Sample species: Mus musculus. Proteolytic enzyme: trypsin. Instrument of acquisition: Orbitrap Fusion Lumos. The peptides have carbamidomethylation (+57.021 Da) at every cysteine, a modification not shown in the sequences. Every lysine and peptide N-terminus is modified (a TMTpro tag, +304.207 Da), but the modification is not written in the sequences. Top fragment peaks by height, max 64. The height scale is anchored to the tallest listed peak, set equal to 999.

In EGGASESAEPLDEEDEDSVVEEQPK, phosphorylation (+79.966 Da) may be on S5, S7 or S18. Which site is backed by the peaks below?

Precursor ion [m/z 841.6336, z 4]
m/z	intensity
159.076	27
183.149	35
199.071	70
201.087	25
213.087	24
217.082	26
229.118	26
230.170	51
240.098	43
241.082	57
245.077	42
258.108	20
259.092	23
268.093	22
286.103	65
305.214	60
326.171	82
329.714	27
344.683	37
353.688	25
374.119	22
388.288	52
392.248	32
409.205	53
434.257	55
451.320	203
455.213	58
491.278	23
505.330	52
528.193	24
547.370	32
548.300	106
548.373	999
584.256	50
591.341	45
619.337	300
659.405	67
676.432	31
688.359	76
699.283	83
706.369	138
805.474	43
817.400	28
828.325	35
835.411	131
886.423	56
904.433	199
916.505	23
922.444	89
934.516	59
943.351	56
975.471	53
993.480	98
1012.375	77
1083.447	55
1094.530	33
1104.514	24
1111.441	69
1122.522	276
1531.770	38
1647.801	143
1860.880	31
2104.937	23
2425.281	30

EGGASESAEPLDEEDEDS[Phospho]VVEEQPK, with S18 as the site. Ion(s) b7 at 922.444, b8 at 993.480 and b9 at 1122.522: match for S18, no match for S7. The signal assigned to b5 at 706.369, b6 at 835.411 and b9 at 1122.522 is compatible with S18 and not with S5.

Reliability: 99%
Fragment annotation: 159.076 internal AS, 199.071 internal SE-H2O, 201.087 internal AE, 217.082 internal SE, 229.118 internal LD, 240.098 internal EQ-H2O, 241.082 internal EE-H2O, 245.077 internal DE, 258.108 internal EQ, 259.092 internal EE, 305.214 cleaved tag, 326.171 internal PLD, 374.119 internal DEE, 434.257 b1, 451.320 y1, 455.213 internal EPLD, 491.278 b2, 548.300 b3, 548.373 y2, 584.256 internal PLDEE, 591.341 a4, 619.337 b4, 659.405 y3-NH3, 676.432 y3, 688.359 b5-H2O, 699.283 internal PLDEED, 706.369 b5, 805.474 y4, 817.400 b6-H2O, 835.411 b6, 904.433 b7-H2O, 916.505 y5-H2O, 922.444 b7, 934.516 y5, 975.471 b8-H2O, 993.480 b8, 1094.530 a9, 1104.514 b9-H2O, 1122.522 b9